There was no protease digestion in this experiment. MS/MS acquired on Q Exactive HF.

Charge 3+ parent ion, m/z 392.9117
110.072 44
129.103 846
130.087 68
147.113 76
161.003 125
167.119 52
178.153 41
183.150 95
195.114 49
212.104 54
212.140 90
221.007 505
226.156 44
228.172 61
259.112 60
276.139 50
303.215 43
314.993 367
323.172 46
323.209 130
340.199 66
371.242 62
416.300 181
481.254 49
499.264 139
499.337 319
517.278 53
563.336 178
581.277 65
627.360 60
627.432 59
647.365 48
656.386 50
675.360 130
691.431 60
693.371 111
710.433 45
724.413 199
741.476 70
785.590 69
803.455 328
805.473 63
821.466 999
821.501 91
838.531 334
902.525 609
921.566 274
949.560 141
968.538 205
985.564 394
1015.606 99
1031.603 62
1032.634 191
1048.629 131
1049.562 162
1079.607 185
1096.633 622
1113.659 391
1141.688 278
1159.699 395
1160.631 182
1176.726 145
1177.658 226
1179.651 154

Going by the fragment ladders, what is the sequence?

Precursor neutral mass is 1175.713 Da (m/z 392.9117, charge state 3+).

The y series goes from the C-terminus, and its starting value is water plus a proton (19.018):
y1 147.113: +128.095 = K
y(n) 499.264: +352.151 = an open gap
y(n) 627.360: +128.096 = K
y(n) 724.413: +97.053 = P
y(n) 821.466: +97.053 = P
y(n) 949.560: +128.094 = K
y(n) 1048.629: +99.069 = V
Mass difference, last y ion to MH+: 128.09 = K

Together the steps give KVKPPK{352.151}K, with each open stretch written as its mass.

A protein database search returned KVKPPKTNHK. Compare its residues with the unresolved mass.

TNH accounts for the 352.151 gap (calc. 352.150).
Its calculated mass is 1175.714 Da, and the precursor gives 1175.713.

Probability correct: 99%
Marked peaks: y1 = 147.11 | y4 = 499.26 | y5 = 627.36 | y6 = 724.41 | y7 = 821.47 | y8 = 949.56 | y9 = 1048.63 | b2 = 228.17 | y1-H2O = 129.10 | y1-NH3 = 130.09 | y4-H2O = 481.25 | y7-H2O = 803.46 | y9-NH3 = 1031.60 | precursor = 1176.73 | int KPP = 323.21 | int PPKTNH = 675.36 | immonium H = 110.07